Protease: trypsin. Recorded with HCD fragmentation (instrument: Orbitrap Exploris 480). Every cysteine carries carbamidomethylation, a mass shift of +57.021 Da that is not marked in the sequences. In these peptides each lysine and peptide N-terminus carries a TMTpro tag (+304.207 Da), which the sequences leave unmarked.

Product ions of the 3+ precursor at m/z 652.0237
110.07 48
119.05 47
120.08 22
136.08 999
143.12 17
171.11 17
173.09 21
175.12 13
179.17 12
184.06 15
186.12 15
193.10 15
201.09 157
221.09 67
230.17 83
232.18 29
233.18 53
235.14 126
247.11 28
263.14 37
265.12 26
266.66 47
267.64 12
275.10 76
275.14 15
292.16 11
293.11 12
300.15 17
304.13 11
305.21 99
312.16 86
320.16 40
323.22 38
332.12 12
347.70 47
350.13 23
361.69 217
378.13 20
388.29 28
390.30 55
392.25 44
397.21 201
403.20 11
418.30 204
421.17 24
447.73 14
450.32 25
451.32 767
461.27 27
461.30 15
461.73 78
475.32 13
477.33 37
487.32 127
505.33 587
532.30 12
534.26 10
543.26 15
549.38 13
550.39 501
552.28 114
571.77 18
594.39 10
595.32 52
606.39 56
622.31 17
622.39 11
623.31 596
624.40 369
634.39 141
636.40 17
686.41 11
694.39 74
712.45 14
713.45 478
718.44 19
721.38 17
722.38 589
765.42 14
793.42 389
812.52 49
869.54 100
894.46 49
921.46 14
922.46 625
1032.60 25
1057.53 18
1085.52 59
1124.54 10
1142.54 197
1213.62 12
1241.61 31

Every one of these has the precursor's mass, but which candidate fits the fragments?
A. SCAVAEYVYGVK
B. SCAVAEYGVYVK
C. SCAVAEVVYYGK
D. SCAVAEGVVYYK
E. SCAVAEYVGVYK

Option B, SCAVAEYGVYVK. Matched b and y fragment ions: 11 for A, 15 for B, 8 for C, 8 for D and 12 for E.

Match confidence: secure
Labelled peaks:
136.08,Y immonium
451.32,y1
922.46,b6
623.31,b3
722.38,b4
550.39,y2
713.45,y3
793.42,b5
1142.54,b8
201.09,int(AE)
235.14,int(VY-CO)
552.28,b2
869.54,y5
305.21,whole tag
275.10,int(EY-H2O)
694.39,a4
221.09,int(YG)
1085.52,b7
595.32,a3
812.52,y4
894.46,a6
392.25,b1
320.16,int(YGV)
263.14,int(VY)
1241.61,b9
265.12,int(EY-CO)
1032.60,y6
421.17,int(AEYG)
350.13,int(EYG)
173.09,int(AE-CO)
1057.53,a7
171.11,int(AV)
300.15,int(VAE)
143.12,int(AV-CO)
193.10,int(YG-CO)
765.42,a5
293.11,int(EY)
332.12,int(EYG-H2O)
1213.62,a9
534.26,b2-H2O
1124.54,b8-H2O